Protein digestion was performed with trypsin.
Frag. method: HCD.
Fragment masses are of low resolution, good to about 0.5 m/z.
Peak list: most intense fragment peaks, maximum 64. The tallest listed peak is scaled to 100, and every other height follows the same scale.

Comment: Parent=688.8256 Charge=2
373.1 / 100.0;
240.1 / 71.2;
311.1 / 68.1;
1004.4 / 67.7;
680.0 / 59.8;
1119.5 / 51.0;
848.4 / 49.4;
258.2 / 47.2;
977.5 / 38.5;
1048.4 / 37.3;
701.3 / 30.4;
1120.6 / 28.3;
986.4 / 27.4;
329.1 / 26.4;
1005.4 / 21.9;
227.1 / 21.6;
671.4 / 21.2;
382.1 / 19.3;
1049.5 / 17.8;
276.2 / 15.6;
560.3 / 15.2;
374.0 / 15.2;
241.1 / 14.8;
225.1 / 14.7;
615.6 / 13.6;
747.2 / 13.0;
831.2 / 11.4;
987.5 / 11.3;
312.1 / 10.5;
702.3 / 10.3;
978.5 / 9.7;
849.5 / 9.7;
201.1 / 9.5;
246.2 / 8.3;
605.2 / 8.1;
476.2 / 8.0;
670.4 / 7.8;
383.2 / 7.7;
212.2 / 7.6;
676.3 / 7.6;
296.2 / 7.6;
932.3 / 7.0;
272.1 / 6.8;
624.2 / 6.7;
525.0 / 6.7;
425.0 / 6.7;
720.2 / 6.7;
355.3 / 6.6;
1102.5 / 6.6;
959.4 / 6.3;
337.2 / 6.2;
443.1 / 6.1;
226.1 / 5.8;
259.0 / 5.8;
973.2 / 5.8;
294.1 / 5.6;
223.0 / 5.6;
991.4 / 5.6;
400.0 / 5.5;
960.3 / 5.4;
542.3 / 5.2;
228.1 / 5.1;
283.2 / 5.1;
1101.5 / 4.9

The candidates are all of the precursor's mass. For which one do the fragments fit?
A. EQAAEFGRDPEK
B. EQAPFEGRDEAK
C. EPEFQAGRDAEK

Choose A, EQAAEFGRDPEK. Match counts for b and y ions: 18 for A, 10 for B and 7 for C.

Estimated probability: 99%
Identified fragments: 276.2 y(2), 373.1 y(3), 701.3 y(6), 848.4 y(7), 977.5 y(8), 1048.4 y(9), 1119.5 y(10), 560.3 y(10)++, 624.2 y(11)++, 258.2 b(2), 329.1 b(3), 400.0 b(4), 676.3 b(6), 1004.4 b(9), 959.4 y(8)-H2O, 1102.5 y(10)-NH3, 240.1 b(2)-H2O, 311.1 b(3)-H2O, 382.1 b(4)-H2O, 986.4 b(9)-H2O, 680.0 precursor-H2O++, 374.0 y(3) isotope, 702.3 y(6) isotope, 849.5 y(7) isotope, 978.5 y(8) isotope, 987.5 b(9)-H2O isotope, 1005.4 b(9) isotope, 1049.5 y(9) isotope, 1120.6 y(10) isotope